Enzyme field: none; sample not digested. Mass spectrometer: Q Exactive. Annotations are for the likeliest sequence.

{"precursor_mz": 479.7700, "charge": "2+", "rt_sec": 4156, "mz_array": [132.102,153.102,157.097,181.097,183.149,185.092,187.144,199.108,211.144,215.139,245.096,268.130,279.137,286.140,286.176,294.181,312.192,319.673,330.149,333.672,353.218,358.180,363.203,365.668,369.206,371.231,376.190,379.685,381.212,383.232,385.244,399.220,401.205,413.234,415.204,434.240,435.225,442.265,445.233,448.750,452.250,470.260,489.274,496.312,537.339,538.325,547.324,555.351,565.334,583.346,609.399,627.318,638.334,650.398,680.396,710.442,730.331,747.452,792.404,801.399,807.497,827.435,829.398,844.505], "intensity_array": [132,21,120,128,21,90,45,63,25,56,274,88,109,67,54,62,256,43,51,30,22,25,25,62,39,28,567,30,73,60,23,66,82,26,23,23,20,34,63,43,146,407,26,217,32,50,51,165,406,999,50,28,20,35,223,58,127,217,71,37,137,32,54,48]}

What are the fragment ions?
y1 132.10, y2 279.14, y3 376.19, y4 489.27, b2 185.09, b3 286.14, b4 399.22, b5 470.26, b6 583.35, b7 680.40, b8 827.44, y2-64 215.14, y3-64 312.19, y3-18 358.18, y5-64 496.31, y6-64 609.40, y7-64 710.44, y8-64 807.50, b3-18 268.13, b4-18 381.21, b5-18 452.25, b6-18 565.33, a2 157.10, a4 371.23, a5 442.27, a6 555.35, internal PT-18 181.10, internal LP-28 183.15, internal PT 199.11, internal LP 211.14, internal PM[Oxidation] 245.10, internal TIA 286.18, internal PTIA 383.23

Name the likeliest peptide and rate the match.
SPTIALPM[Oxidation]L 0.99
Probably co-isolated: APSRNGM[Oxidation]VL, charge 2, m/z 480.75; its peaks: y4 435.23, b7 730.33, y7 792.40, b8 829.40